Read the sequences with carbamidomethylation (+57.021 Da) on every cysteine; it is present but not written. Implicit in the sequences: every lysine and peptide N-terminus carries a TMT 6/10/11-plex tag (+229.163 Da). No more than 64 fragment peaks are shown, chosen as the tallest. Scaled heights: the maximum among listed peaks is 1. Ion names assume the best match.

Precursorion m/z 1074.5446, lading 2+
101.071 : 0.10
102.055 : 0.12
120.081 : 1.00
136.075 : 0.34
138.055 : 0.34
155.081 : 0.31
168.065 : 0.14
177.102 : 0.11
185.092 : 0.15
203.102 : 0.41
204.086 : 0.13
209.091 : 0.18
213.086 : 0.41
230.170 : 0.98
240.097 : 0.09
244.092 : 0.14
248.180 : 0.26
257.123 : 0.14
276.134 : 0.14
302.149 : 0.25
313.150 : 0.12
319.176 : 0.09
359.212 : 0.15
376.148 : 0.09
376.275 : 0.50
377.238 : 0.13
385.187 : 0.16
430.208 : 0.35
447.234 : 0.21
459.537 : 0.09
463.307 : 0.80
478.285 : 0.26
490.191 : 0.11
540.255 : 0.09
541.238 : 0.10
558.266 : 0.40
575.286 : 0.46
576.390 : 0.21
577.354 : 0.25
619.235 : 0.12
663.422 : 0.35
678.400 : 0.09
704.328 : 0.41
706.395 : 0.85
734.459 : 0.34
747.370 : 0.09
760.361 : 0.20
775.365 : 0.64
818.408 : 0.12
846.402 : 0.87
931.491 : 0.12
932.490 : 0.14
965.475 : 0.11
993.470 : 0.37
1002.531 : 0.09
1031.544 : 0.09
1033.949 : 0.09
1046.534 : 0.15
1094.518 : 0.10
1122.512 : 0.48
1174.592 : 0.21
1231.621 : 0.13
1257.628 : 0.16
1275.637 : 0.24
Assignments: 101.07 Q immonium, 102.06 E immonium, 120.08 F immonium, 185.09 y2-H2O, 203.10 y2, 230.17 intact tag, 302.15 internal PGF, 313.15 y3-H2O, 377.24 b1, 430.21 internal PGFQ, 478.29 b2, 558.27 internal PGFQQ, 577.35 b3, 678.40 a4, 706.40 b4, 760.36 y7, 932.49 b6, 1046.53 b7, 1174.59 b8, 1257.63 b9-H2O, 1275.64 b9
Call: FTVEPENQTIPGFQQPS - very high
Mods: only the fixed ones
Theoretical neutral mass: 2147.0738 Da
Precursor error: +0.4 ppm
Share of listed intensity explained: 39%
Protein: Steroid receptor RNA activator 1 (Sra1, Q80VJ2)
Residues: 204-220
Order taken from the database: P5-E6, P11-Q15, P16-S17

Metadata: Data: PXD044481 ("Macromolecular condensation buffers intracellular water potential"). The sample derives from Mus musculus. The sample: material: primary lung fibroblasts; tmt channels: control, hypoosmotic, hyperosmotic, low temperature, high temperature (duplicates) mixed in one run. The digestion used trypsin. Tandem mass spectra were obtained on Q Exactive by means of HCD fragmentation.